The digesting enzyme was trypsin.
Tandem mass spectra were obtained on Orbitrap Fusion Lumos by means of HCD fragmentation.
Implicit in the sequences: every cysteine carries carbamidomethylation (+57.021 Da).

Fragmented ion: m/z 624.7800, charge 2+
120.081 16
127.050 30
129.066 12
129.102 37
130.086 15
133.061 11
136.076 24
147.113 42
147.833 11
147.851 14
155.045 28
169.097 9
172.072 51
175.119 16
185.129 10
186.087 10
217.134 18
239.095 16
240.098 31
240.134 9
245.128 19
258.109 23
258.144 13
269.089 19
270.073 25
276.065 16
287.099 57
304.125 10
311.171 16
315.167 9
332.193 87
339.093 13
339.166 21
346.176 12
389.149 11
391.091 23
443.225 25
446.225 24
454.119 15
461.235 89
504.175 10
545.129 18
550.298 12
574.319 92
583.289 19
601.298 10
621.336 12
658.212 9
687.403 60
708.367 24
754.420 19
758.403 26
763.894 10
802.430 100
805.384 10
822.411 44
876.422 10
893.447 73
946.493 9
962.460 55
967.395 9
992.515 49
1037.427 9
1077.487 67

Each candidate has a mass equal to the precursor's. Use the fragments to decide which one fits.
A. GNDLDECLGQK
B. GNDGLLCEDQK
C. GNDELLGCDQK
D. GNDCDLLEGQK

D fits best. b and y ions matched in the spectrum: 6 for A, 5 for B, 6 for C and 10 for D.

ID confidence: firm
Ion assignments:
147.11,y1 +K
332.19,y3 +GQ
461.24,y4 +E
574.32,y5 +L
687.40,y6 +L
802.43,y7 +D
962.46,y8 +C
1077.49,y9 +D
172.07,b2 +GN
287.10,b3 +D
129.10,y1-18
130.09,y1-17
258.14,y2-17
315.17,y3-17
443.23,y4-18
155.05,b2-17
269.09,b3-18
270.07,b3-17
545.13,b5-17
658.21,b6-17
186.09,GQ internal
276.07,DC internal
389.15,CDL internal
391.09,DCD internal
504.18,DCDL internal